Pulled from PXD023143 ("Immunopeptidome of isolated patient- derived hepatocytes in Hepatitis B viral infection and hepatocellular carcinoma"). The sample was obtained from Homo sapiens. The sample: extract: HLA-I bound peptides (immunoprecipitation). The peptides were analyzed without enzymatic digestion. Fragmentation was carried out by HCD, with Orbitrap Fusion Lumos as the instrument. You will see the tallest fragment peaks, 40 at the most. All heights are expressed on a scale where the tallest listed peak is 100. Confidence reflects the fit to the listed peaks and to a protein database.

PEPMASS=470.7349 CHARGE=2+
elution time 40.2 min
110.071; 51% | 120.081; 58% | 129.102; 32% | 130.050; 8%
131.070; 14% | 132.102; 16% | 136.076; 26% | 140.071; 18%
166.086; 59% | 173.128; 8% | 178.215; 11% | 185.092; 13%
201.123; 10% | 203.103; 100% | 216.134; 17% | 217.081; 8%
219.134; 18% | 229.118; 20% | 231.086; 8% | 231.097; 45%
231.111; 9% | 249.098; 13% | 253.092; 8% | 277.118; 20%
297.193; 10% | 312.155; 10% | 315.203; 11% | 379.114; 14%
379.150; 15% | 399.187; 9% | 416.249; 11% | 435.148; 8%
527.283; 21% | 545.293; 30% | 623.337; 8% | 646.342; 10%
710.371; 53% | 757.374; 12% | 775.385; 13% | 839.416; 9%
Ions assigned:
mz,ion
166.086,y1
623.337,y5
710.371,y6
839.416,y7
231.097,b2
545.293,b5
646.342,b6
775.385,b7
277.118,y2-H2O
527.283,b5-H2O
757.374,b7-H2O
203.103,a2
173.128,internal-VT-CO
201.123,internal-VT
216.134,internal-SK
217.081,internal-ES
297.193,internal-SKV-H2O
315.203,internal-SKV
416.249,internal-SKVT
120.081,Imm-F
Potential peptides: {"TESKVTEF": "firm"}
Elemental formula: C41H65N9O16
Calculated monoisotopic mass: 939.4549 Da
Explained intensity: 62%
Backbone bonds with an ion: 6 of 7
Source protein: Progesterone-induced-blocking factor 1 (PIBF1, Q8WXW3)
Protein positions: 449-456
Taxon: Homo sapiens
Observed mass: 939.455 Da